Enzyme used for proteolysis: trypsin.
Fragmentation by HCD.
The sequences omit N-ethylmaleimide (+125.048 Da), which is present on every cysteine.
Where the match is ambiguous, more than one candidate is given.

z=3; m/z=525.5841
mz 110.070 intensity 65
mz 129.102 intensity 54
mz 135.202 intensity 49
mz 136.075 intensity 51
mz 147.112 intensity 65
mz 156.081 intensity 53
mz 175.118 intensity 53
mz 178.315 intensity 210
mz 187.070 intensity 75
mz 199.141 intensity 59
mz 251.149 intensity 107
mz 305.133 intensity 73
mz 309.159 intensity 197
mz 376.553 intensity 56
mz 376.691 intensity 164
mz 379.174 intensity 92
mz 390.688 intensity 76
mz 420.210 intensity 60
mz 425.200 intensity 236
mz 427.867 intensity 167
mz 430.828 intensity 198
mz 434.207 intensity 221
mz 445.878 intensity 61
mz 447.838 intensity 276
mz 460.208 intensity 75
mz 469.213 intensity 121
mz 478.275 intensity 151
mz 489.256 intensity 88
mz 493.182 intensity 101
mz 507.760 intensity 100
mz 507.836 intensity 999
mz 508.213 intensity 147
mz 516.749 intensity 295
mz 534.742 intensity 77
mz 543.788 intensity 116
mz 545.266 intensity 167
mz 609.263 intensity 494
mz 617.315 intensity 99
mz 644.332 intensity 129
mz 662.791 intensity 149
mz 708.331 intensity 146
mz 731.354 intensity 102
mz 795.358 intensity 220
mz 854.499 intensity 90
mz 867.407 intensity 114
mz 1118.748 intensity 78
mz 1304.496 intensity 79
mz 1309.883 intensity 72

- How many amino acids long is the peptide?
  It has 13 residues.

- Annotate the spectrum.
    175.12 y1
  379.17 y3
  508.21 y4
  609.26 y5
  305.13 y5^2
  708.33 y6
  795.36 y7
  662.79 y11^2
  251.15 b2
  489.26 b4
  617.32 b5
  309.16 b5^2
  390.69 b6^2
  867.41 b7
  434.21 b7^2
  545.27 y5-CH4SO
  644.33 y6-CH4SO
  534.74 y9-H2O^2
  425.20 b7-H2O^2
  110.07 immonium H
  136.08 immonium Y

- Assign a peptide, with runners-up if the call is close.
  LHTHQYSVTEM[Oxidation]GR
Chance of being right: 99%

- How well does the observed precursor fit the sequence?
  Computed m/z 525.5842, giving -0.2 ppm error.